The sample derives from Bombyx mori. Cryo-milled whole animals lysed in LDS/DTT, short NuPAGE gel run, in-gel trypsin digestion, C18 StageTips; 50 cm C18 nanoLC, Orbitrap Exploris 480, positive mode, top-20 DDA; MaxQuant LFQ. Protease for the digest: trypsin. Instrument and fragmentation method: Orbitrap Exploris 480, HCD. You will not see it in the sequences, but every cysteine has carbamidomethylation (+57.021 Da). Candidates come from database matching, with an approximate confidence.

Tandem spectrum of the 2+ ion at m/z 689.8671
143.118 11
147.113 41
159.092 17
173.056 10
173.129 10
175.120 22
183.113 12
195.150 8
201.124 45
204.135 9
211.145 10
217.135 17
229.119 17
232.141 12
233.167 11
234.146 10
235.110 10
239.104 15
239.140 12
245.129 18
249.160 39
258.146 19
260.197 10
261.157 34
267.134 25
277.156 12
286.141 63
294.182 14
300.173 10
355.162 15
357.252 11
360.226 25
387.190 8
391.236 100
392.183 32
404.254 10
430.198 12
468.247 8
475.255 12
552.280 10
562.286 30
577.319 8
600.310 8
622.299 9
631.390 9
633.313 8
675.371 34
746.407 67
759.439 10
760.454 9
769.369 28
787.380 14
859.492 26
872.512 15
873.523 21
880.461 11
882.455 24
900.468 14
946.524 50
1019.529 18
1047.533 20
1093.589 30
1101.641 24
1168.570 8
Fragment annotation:
| m/z | ion |
|---|---|
| 147.113 | y1+ +K |
| 204.135 | y2+ +G |
| 261.157 | y3+ +G |
| 360.226 | y4+ +V |
| 475.255 | y5+ +D |
| 562.286 | y6+ +S |
| 675.371 | y7+ +L |
| 746.407 | y8+ +A |
| 859.492 | y9+ +I |
| 946.524 | y10+ +S |
| 1093.589 | y11+ +F |
| 173.056 | b2+ +DG |
| 286.141 | b3+ +L |
| 258.146 | a3+ |
| 387.190 | internal ALSD |
Candidate peptides:
- DGLFSIALSDVGGK, 0.99
Calculated monoisotopic mass: 1377.7140 Da
Intensity explained: 36%
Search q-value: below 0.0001
Order taken from the database: D1-G2